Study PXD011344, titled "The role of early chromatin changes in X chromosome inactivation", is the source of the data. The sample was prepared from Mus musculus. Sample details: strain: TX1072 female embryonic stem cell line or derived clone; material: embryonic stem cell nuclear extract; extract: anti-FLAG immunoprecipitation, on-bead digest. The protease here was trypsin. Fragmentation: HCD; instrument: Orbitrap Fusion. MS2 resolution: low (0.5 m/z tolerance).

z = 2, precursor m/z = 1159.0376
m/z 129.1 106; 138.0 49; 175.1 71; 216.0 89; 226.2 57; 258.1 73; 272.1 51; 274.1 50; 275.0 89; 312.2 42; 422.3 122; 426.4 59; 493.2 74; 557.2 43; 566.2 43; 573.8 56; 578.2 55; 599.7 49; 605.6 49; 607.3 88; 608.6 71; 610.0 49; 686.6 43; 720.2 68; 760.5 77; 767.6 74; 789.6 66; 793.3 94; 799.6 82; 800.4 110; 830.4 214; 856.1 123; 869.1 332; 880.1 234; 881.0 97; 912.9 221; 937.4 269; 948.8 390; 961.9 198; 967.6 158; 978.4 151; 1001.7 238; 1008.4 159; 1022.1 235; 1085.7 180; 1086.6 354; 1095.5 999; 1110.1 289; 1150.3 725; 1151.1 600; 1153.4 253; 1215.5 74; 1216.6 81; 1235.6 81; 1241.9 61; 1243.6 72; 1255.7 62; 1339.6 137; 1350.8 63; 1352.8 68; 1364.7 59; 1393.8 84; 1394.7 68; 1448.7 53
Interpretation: LSDQDRDHGLSDEELNAFQK
Posterior probability: 99%
Other contenders: none found
Modifications: none
Calculated mass: 2316.0618 Da
Mass error: -0.5 ppm
Matched intensity: 42%
Order taken from the database: L1-D3, R6-D7, G9-D12, Q19-K20
Matched peaks:
  1150.3 prec-H2O 2+
  948.8 b17 2+
  937.4 y16 2+
  1001.7 y17 2+
  1022.1 b18 2+
  880.1 y15 2+
  912.9 b16 2+
  830.4 b7
  967.6 b8
  978.4 y8
  1339.6 b12
  856.1 b15 2+
  422.3 y3
  129.1 y1-H2O
  275.0 y2
  607.3 y5
  799.6 b14 2+
  493.2 y4
  258.1 y2-NH3
  720.2 y6
  1350.8 y12
  426.4 b4-H2O